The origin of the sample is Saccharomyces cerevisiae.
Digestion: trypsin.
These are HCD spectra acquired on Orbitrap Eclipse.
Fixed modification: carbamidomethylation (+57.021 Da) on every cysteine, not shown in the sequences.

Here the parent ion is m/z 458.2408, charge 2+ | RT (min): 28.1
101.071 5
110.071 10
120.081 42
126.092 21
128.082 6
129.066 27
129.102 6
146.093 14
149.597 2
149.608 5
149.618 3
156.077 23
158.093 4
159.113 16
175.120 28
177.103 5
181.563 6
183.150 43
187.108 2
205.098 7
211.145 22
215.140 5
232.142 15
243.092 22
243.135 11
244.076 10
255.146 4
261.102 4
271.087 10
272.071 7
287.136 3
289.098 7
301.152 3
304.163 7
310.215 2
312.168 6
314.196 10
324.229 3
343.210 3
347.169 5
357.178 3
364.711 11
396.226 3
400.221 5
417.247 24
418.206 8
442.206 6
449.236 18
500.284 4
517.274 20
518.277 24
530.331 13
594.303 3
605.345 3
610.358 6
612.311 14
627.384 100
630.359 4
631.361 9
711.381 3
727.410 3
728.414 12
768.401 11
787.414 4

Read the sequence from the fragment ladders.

With m/z 458.2408 and charge 2+, the precursor has a neutral mass of 914.467 Da.

y ladder as read from the C-terminus, with water plus a proton (19.018) as the base:
y1 175.120: +156.102 = R
y2 304.163: +129.043 = E
y3 417.247: +113.084 = L/I
y4 530.331: +113.084 = L/I
y5 627.384: +97.053 = P
y6 787.414: +160.030 = C(+57.02)
The whole peptide (MH+) lies 128.06 above the last y ion, matching Q

Peptide: QCPIIER | calculated mass: 914.464 Da. The mass differences alone cannot distinguish L from I.

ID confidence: almost certain
Labelled peaks: a1 (101.07) | y1-NH3 (158.09) | y1 (175.12) | a2 (261.10) | b2-H2O (271.09) | b2-NH3 (272.07) | y2-NH3 (287.14) | b2 (289.10) | y2 (304.16) | y5^2 (314.20) | PII internal (324.23) | y3-NH3 (400.22) | y3 (417.25) | precursor-H2O^2 (449.24) | y4 (530.33) | b5-H2O (594.30) | y5-NH3 (610.36) | y5 (627.38) | y6 (787.41)